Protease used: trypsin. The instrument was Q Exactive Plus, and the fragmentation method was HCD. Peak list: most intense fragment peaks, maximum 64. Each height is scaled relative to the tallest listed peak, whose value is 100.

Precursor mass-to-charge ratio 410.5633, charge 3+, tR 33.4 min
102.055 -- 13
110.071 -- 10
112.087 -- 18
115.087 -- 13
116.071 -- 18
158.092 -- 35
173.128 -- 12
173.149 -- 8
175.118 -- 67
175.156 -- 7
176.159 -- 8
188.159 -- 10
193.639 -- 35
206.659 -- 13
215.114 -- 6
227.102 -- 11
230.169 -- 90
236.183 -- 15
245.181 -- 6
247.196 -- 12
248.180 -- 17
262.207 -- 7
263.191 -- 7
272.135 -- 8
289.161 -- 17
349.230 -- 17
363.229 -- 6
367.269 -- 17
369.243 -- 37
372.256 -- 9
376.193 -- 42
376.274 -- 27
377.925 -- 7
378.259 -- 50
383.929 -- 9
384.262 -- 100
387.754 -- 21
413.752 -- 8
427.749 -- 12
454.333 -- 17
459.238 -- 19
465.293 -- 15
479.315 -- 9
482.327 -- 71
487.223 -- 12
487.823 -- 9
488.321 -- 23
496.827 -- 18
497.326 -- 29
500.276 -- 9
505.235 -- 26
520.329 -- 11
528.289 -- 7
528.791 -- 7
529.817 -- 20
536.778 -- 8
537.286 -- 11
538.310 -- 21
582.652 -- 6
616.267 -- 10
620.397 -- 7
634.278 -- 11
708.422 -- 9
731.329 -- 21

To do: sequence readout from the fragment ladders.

Charge 3+ and m/z 410.5633 put the neutral mass of the precursor at 1228.668 Da.

y ladder, starting at 19.018 for water plus a proton, read from the C-terminus:
y1 175.118: +156.100 = R
y ion 289.161: +114.043 = maybe N, or G + G
y ion 376.193: +87.032 = S
y ion 505.235: +129.042 = E
y ion 634.278: +129.043 = E
y ion 731.329: +97.051 = P
Delta (MH+ - last y): 498.35 = a gap that fits L/I + R, after taking off the terminal +229.16 (order open)

The steps fix {498.35}PEES{114.043}R, where a mass stands for residues that they leave open.

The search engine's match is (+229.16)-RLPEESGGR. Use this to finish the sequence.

498.35: (+229.16)-RL, 498.348 by calculation
114.043: GG, 114.043 by calculation
Whole peptide: calculated 1228.673 Da, measured 1228.668.

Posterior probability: 99%
Annotated peaks:
y1	175.118
y3	289.161
y4	376.193
y5	505.235
y6	634.278
y7	731.329
b1^2+	193.639
b4^2+	363.229
b5^2+	427.749
b8^2+	528.289
y1-NH3	158.092
y2-NH3	215.114
y3-NH3	272.135
y5-H2O	487.223
y6-H2O	616.267
b2-NH3	482.327
b4-NH3	708.422
imm. E	102.055
imm. R-NH3	112.087
cleaved tag	230.169
b8^2+ M+1	528.791